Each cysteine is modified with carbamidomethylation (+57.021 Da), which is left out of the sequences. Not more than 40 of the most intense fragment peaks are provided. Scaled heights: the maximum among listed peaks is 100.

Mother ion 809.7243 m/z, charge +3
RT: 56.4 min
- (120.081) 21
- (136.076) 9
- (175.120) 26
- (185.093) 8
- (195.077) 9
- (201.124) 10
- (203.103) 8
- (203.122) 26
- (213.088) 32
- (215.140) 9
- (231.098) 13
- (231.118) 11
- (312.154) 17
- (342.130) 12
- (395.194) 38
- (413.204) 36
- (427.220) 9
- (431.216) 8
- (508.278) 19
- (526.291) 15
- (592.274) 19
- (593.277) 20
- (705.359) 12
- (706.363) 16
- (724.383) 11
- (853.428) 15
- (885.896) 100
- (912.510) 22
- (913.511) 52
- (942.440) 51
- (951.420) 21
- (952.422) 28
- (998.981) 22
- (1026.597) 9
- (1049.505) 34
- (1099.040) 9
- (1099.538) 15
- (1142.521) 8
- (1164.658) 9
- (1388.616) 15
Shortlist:
  ETVTILPGASFFSSDESFAMIR and a sodium ion in place of a proton (+21.982 Da), position not fixed by the fragments, about even
Peak assignments:
- (120.081) 21 immonium F
- (136.076) 9 unassigned
- (175.120) 26 y1+
- (185.093) 8 unassigned
- (195.077) 9 unassigned
- (201.124) 10 internal TV
- (203.103) 8 a2+
- (203.122) 26 unassigned
- (213.088) 32 b2-H2O+
- (215.140) 9 internal TI
- (231.098) 13 b2+
- (231.118) 11 unassigned
- (312.154) 17 b3-H2O+
- (342.130) 12 unassigned
- (395.194) 38 unassigned
- (413.204) 36 b4-H2O+
- (427.220) 9 y7++
- (431.216) 8 b4+
- (508.278) 19 unassigned
- (526.291) 15 b5-H2O+
- (592.274) 19 unassigned
- (593.277) 20 unassigned
- (705.359) 12 unassigned
- (706.363) 16 unassigned
- (724.383) 11 y6+
- (853.428) 15 y7+
- (885.896) 100 y16++
- (912.510) 22 unassigned
- (913.511) 52 unassigned
- (942.440) 51 y17++
- (951.420) 21 unassigned
- (952.422) 28 unassigned
- (998.981) 22 y18++
- (1026.597) 9 unassigned
- (1049.505) 34 y19++
- (1099.040) 9 y20++
- (1099.538) 15 y20++ isotope
- (1142.521) 8 unassigned
- (1164.658) 9 unassigned
- (1388.616) 15 unassigned

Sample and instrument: The origin of the sample is Homo sapiens. Sample conditions: strain: Huh7; material: cells; extract: Flag immunoprecipitate, in-gel trypsin digest. Peptides were generated by digestion with trypsin. MS instrument: Q Exactive HF-X | fragmentation: HCD.